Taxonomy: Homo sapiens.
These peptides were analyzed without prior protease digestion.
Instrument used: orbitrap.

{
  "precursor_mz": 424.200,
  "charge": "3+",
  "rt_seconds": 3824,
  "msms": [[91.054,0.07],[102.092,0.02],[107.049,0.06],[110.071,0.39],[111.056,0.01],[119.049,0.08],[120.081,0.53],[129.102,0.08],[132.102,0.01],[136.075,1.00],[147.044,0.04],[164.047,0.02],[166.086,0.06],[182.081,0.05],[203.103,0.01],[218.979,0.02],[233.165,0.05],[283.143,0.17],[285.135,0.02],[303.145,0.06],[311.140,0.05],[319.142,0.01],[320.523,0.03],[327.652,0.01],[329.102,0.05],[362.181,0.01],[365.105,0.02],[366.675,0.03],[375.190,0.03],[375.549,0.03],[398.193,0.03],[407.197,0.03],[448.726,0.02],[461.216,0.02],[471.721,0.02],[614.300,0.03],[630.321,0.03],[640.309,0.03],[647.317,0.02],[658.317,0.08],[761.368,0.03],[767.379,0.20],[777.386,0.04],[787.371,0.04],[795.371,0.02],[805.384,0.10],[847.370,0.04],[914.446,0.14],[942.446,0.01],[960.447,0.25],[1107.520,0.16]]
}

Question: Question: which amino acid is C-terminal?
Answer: Phenylalanine, i.e. F.

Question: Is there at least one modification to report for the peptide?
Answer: The answer is no.

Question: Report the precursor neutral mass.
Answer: Taking the proton mass 1.00728 off the m/z and then multiplying by 3 gives 1269.578 Da.

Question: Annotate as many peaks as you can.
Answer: y1 = 166.086, y2 = 303.145, y4 = 461.216, y6(2+) = 366.675, y7 = 847.370, y8 = 960.447, y9 = 1107.520, b2 = 311.140, y2-18 = 285.135, y8-18 = 942.446, y8-18(2+) = 471.721, a2 = 283.143, H immonium = 110.071, F immonium = 120.081, Y immonium = 136.075

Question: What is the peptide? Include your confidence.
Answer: YFIDRDGTHF (0.99)

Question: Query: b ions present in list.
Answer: b2.

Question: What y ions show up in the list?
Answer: y1, y2, y4, y6, y7, y8 and y9.

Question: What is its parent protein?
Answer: BTB/POZ domain-containing protein KCTD7 (KCTD7, Q96MP8), residues 95 to 104.